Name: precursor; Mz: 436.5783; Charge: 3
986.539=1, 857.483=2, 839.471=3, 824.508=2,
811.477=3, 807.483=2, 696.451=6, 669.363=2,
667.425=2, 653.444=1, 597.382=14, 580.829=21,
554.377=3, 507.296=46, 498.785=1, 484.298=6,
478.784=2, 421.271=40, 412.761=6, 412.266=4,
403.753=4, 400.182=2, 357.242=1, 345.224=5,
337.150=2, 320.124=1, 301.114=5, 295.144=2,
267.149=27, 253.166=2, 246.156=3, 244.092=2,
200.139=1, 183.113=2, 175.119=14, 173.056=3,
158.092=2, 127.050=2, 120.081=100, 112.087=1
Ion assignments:
m/z 357.242: y(6) 2+
m/z 421.271: y(7) 2+
m/z 478.784: y(8) 2+
m/z 507.296: y(9) 2+
m/z 580.829: y(10) 2+
m/z 295.144: b(2)
m/z 484.298: y(4)-NH3
m/z 597.382: y(5)-NH3
m/z 696.451: y(6)-NH3
m/z 824.508: y(7)-NH3
m/z 412.761: y(7)-NH3 2+
m/z 498.785: y(9)-NH3 2+
m/z 267.149: a(2)
m/z 173.056: internal GD
m/z 112.087: immonium R-NH3
m/z 120.081: immonium F
What it could be:
#1 FFGDQVLRINV (likely, 80%)

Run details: The sample was taken from Homo sapiens. Fragmentation = HCD.